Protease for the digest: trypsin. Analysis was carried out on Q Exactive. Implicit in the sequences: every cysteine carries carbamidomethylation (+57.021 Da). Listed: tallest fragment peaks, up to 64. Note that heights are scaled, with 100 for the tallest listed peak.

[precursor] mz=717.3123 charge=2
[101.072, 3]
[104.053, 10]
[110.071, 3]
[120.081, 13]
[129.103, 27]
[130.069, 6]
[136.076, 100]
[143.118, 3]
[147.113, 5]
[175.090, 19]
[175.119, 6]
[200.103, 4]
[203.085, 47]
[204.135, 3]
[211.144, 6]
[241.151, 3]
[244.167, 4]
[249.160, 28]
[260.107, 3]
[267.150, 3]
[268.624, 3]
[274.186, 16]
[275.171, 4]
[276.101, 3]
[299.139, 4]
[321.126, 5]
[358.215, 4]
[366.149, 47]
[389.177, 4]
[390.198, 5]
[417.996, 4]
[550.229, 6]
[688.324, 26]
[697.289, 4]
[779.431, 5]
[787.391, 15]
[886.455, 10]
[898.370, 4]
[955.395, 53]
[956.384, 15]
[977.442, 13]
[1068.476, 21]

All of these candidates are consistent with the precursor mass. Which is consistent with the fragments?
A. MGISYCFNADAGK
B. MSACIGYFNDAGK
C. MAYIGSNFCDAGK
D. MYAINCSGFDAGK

Answer C: MAYIGSNFCDAGK.

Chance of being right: 99%
Peaks accounted for:
104.053 → M immonium
120.081 → F immonium
129.103 → y1-H2O+
136.076 → Y immonium
147.113 → y1+
175.090 → a2+
203.085 → b2+
204.135 → y2+
275.171 → y3+
366.149 → b3+
390.198 → y4+
550.229 → y5+
898.370 → y8+
955.395 → y9+
1068.476 → y10+